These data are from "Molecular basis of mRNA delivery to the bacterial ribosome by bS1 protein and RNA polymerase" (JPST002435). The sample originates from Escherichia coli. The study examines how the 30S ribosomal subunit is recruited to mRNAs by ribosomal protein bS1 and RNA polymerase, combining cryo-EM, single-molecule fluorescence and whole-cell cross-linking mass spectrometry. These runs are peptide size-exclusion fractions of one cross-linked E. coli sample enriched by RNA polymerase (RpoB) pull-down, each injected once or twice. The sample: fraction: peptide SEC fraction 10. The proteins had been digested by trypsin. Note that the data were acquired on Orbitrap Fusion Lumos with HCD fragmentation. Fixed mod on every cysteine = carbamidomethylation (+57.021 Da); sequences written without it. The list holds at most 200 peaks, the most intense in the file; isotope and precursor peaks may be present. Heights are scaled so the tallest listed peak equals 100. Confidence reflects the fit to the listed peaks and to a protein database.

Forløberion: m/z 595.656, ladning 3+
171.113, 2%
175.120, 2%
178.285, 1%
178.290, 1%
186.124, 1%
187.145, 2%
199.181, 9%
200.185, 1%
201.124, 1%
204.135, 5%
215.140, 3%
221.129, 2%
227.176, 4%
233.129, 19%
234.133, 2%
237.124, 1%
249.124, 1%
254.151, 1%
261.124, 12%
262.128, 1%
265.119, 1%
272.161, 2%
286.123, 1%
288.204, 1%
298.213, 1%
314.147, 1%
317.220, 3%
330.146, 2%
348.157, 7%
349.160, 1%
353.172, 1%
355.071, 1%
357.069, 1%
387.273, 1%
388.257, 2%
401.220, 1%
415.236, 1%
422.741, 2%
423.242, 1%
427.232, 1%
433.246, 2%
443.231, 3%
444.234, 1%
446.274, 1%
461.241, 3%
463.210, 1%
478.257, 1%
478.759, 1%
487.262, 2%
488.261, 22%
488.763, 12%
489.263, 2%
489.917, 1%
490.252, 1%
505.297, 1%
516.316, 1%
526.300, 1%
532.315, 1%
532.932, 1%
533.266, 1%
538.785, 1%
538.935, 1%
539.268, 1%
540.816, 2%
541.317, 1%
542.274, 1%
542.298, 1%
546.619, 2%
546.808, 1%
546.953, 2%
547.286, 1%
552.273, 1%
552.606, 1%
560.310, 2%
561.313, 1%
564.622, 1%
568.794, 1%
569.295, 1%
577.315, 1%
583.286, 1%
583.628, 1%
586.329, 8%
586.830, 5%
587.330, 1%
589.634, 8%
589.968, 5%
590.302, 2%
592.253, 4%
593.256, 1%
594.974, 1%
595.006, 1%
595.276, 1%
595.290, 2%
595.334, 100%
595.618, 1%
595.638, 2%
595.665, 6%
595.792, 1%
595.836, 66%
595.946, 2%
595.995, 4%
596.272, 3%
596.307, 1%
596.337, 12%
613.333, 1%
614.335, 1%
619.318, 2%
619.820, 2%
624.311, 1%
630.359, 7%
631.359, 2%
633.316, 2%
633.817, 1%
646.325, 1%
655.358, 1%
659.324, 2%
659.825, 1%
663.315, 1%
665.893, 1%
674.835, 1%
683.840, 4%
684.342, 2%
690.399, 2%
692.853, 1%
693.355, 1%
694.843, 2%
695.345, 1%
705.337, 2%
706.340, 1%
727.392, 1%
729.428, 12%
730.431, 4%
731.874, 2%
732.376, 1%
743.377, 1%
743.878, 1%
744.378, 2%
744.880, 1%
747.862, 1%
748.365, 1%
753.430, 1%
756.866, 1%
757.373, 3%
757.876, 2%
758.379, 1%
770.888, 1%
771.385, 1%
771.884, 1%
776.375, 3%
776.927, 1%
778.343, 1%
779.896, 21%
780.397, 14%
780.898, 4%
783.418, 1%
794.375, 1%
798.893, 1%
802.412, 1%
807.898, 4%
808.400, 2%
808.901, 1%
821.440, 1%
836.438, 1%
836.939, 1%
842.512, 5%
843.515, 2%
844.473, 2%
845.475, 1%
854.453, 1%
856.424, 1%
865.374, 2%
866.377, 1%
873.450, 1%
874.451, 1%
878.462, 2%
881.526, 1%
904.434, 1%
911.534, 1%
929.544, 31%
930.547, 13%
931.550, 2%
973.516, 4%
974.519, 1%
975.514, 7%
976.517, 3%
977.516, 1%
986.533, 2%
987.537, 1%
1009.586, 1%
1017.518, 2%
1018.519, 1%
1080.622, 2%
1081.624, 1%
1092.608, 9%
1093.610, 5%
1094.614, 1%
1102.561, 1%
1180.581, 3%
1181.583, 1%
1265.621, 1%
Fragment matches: 175.120 = y1 +R | 463.210 = y3 +CQ | 592.253 = y4 +E | 705.337 = y5 +L | 353.172 = y5^2+ | 776.375 = y6 +A | 904.434 = y7 +Q | 1017.518 = y8 +L | 1180.581 = y9 +Y | 659.324 = y10^2+ +H | 694.843 = y11^2+ +A | 744.378 = y12^2+ +V | 779.896 = y13^2+ +A | 836.438 = y14^2+ +I | 227.176 = b2 +LI | 298.213 = b3 +A | 881.526 = b8 | 1009.586 = b9 +Q | 505.297 = b9^2+ | 1080.622 = b10 +A | 540.816 = b10^2+ | 770.888 = y13-18^2+ | 771.385 = y13-17^2+ | 199.181 = a2 | 542.274 = int(HYLQ) | 200.185 = a2 isotope | 541.317 = b10^2+ isotope | 593.256 = y4 isotope | 659.825 = y10^2+ isotope | 695.345 = y11^2+ isotope | 706.340 = y5 isotope | 744.880 = y12^2+ isotope | 771.884 = y13-17^2+ isotope | 780.397 = y13^2+ isotope | 780.898 = y13^2+ 2nd isotope | 836.939 = y14^2+ isotope | 1018.519 = y8 isotope | 1081.624 = b10 isotope | 1181.583 = y9 isotope
Leading candidate: LIAVAHYLQALECQR
Posterior probability: 0.99
Modified residues: only the fixed ones | Explained intensity: 15% | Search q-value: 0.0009 | Source protein: Hydrogenase-2 large chain (hybC, P0ACE1) | Protein positions: 185-199 | Observed mass: 1783.946 Da | Peptide ends: one end was not made by the enzyme